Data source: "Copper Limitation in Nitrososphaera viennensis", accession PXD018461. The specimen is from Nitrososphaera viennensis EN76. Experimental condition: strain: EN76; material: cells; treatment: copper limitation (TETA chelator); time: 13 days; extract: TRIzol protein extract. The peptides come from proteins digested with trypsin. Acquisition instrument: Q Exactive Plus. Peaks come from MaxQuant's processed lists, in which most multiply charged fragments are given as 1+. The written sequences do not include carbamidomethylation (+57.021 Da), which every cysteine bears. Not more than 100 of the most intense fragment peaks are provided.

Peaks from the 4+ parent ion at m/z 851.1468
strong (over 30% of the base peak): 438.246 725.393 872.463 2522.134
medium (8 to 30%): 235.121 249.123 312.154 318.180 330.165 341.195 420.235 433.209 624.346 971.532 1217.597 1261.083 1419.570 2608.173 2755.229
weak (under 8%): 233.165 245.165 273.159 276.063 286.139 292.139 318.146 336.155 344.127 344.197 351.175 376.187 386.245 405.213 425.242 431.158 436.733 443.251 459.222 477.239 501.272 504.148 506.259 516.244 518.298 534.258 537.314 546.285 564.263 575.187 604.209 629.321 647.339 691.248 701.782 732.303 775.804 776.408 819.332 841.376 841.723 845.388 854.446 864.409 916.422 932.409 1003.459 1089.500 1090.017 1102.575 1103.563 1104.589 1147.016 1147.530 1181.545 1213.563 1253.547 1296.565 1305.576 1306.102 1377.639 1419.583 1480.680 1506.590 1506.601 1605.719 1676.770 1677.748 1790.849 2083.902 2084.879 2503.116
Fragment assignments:
y3: 341.195
y4: 438.246
y5: 537.314
y6: 624.346
y7: 725.393
y8: 872.463
y8++: 436.733
y9: 971.532
y10: 1102.575
y11: 1217.597
y12: 1377.639
y14: 1605.719
y15: 1676.770
y19++: 1089.500
y20++: 1147.016
y22++: 1261.083
y23: 2608.173
y24: 2755.229
b3: 318.180
b4: 433.209
b5: 546.285
b6: 647.339
y4-H2O: 420.235
y8-H2O: 854.446
y22-H2O: 2503.116
b6-H2O: 629.321
b7-H2O: 776.408
a4: 405.213
a5: 518.298
internal PH: 235.121
internal TF: 249.123
internal CD: 276.063
internal PHG: 292.139
internal DLT-H2O: 312.154
internal TFS-H2O: 318.146
internal DLT: 330.165
internal TFS: 336.155
internal PMD: 344.127
internal FID: 376.187
internal SPMD: 431.158
internal IDLT: 443.251
internal NNCD: 504.148
internal PMDME: 604.209
internal PMDMEK: 732.303
Best candidate: GFIDLTFSPMDMEKLANNCDMVFTSVPHGK [secure]
Elemental formula: C149H229N37O46S4
Theoretical neutral mass: 3400.5600 Da
Precursor error: -0.6 ppm
Intensity explained: 75%
Bonds covered: 20 of 29
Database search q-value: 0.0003
Protein: Putative [LysW]-L-2-aminoadipate/[LysW]-L-glutamate phosphate reductase (argC, A0A060HRX8)
Organism: Nitrososphaera viennensis
Observed mass: 3400.558 Da
Order not shown by the fragments: G1-I3, P9-M10, M12-L15, H28-K30